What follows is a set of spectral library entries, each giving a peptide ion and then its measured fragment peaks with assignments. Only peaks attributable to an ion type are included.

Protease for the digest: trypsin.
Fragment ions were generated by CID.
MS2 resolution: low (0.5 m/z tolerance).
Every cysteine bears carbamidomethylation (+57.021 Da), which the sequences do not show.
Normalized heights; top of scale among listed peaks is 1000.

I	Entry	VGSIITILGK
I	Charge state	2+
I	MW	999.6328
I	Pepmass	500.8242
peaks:
902.64 <50> [y9 M+1];
901.65 <167> [y9];
845.57 <83> [y8 M+1];
844.60 <225> [y8];
758.60 <23> [y7 M+1];
757.55 <150> [y7];
684.57 <27> [b7];
666.43 <48> [b7-H2O];
645.50 <156> [y6 M+1];
644.50 <1000> [y6];
553.41 <66> [b6-H2O];
532.41 <55> [y5 M+1];
531.37 <468> [y5];
413.96 <843> [y8-H2O++];
357.32 <76> [b4];
339.30 <145> [b4-H2O];
329.32 <58> [a4];
317.32 <75> [y3];
244.27 <74> [b3];
226.18 <57> [b3-H2O];
204.22 <64> [y2];
157.12 <23> [b2]
$$$$
Confidence in the match: almost certain, 99%

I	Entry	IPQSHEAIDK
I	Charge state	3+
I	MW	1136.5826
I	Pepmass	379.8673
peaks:
512.98 <1000> [y9++];
503.95 <36> [y9-H2O++];
496.38 <42> [b9++];
464.46 <46> [y8++];
455.56 <87> [y8-H2O++];
446.43 <27> [y4]
$$$$
Confidence in the match: almost certain, 99%

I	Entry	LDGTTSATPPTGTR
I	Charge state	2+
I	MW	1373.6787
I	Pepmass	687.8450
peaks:
989.66 <62> [y10 M+1];
988.53 <184> [y10];
970.57 <46> [y10-H2O];
888.53 <114> [y9 M+1];
887.56 <299> [y9];
870.65 <36> [y9-H2O M+1];
869.52 <90> [y9-H2O];
801.55 <85> [y8 M+1];
800.53 <242> [y8];
782.52 <71> [y8-H2O];
748.48 <42> [b8 M+1];
747.37 <150> [b8];
730.47 <267> [y7 M+1];
729.47 <1000> [y7];
711.41 <305> [y7-H2O];
610.34 <375> [y6-H2O];
557.33 <72> [b6-H2O];
532.34 <47> [y5 M+1];
531.33 <105> [y5];
488.34 <37> [b5];
470.32 <67> [b5-H2O];
434.38 <53> [y4];
387.28 <28> [b4];
369.32 <33> [b4-H2O];
333.32 <29> [y3]
$$$$
Confidence in the match: almost certain, 99%

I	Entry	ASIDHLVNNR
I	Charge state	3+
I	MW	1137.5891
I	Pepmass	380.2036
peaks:
534.50 <350> [y9++];
525.48 <47> [y9-H2O++];
502.31 <29> [y4];
490.98 <1000> [y8++];
482.04 <61> [y8-H2O++];
434.51 <191> [y7++];
404.29 <11> [y3 M+1];
403.32 <57> [y3];
159.06 <40> [b2]
$$$$
Confidence in the match: almost certain, 99%

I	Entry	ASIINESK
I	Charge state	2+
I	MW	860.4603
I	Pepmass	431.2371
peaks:
791.57 <11> [y7 M+1];
790.47 <70> [y7];
704.43 <89> [y6 M+1];
703.44 <561> [y6];
628.41 <28> [b6];
610.44 <22> [b6-H2O];
591.39 <119> [y5 M+1];
590.35 <1000> [y5];
478.35 <35> [y4 M+1];
477.28 <500> [y4];
352.36 <473> [y6++];
272.20 <136> [b3];
254.19 <246> [b3-H2O];
234.16 <62> [y2];
159.07 <75> [b2];
131.15 <22> [a2]
$$$$
Confidence in the match: almost certain, 99%

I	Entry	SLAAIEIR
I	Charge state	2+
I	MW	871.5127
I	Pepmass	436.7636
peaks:
673.45 <81> [y6 M+1];
672.46 <1000> [y6];
602.37 <21> [y5 M+1];
601.39 <325> [y5];
585.39 <37> [b6];
531.32 <30> [y4 M+1];
530.32 <476> [y4];
456.33 <65> [b5];
343.28 <154> [b4];
288.26 <125> [y2];
272.22 <134> [b3];
254.16 <45> [b3-H2O];
201.11 <186> [b2];
175.16 <29> [y1];
173.13 <221> [a2]
$$$$
Confidence in the match: almost certain, 99%